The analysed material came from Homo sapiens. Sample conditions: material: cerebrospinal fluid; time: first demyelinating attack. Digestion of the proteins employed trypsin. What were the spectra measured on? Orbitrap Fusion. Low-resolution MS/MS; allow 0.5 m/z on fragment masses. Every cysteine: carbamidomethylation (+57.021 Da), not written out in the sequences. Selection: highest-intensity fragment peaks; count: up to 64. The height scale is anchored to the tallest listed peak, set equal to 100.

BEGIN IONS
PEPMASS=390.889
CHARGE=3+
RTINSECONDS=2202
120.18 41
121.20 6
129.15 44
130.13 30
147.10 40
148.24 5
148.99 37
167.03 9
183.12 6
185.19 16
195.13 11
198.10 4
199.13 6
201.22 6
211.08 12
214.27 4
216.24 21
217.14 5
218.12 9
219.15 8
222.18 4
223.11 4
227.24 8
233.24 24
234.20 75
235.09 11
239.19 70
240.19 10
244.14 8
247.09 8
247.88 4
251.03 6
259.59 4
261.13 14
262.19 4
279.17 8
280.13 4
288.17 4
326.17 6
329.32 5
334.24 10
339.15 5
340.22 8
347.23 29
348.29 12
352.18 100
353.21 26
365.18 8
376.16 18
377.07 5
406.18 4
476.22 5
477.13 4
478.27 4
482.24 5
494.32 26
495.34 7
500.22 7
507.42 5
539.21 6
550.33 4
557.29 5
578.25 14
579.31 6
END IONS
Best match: THLPEVFLSK
Chance of being right: 90%
Runners-up: AGKYTVSVFAK 5%
The fragments do not clearly separate these candidates.
Precursor neutral mass: 1169.645 Da; Order taken from the database: T1-H2, P4-E5
Fragment matches (first sequence): imm(F) = 120.18, y1-H2O = 129.15, y1 = 147.10, a2 = 211.08, y2 = 234.20, b2 = 239.19, b3-H2O = 334.24, b6++ = 339.15, y3 = 347.23, b3 = 352.18, b3 13C = 353.21, y4 = 494.32, y4 13C = 495.34, b5 = 578.25, b5 13C = 579.31